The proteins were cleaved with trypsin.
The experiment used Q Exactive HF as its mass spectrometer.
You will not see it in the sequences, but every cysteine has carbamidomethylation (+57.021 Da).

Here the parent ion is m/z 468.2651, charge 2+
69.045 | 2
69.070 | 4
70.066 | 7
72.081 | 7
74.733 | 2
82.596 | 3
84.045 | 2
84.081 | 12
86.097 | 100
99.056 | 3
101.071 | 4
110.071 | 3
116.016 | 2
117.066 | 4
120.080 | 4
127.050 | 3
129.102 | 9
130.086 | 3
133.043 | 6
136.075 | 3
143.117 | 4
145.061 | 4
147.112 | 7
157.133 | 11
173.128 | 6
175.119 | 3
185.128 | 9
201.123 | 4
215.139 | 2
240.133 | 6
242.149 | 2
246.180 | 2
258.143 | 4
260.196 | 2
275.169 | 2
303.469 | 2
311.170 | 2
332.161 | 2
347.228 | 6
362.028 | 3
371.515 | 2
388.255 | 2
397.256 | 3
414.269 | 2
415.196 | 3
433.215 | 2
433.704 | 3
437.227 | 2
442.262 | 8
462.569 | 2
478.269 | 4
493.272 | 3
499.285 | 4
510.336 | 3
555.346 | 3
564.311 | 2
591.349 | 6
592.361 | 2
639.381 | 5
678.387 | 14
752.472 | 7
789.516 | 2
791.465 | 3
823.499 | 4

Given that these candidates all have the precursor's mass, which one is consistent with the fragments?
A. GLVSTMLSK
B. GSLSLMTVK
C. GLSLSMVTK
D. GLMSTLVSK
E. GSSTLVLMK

B. Count the b and y ions that match: 3 for A, 9 for B, 5 for C, 1 for D and 3 for E.

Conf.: very strong, 99%
Identified fragments: 86.10 immonium L/I, 678.39 y(6), 84.08 immonium K-NH3, 129.10 y(1)-H2O, 147.11 y(1), 72.08 immonium V, 591.35 y(5), 173.13 internal SL-CO, 347.23 y(3), 240.13 b(3)-H2O, 117.07 a(2), 258.14 b(3), 201.12 internal SL, 478.27 y(4), 145.06 b(2), 130.09 y(1)-NH3, 127.05 b(2)-H2O, 791.47 y(7), 246.18 y(2), 332.16 internal SLM
Probable second peptide in the scan: IAIELHLK (2+), giving 185.13 b(2), 260.20 y(2), 397.26 y(3), 510.34 y(4), 639.38 y(5), 823.50 y(7)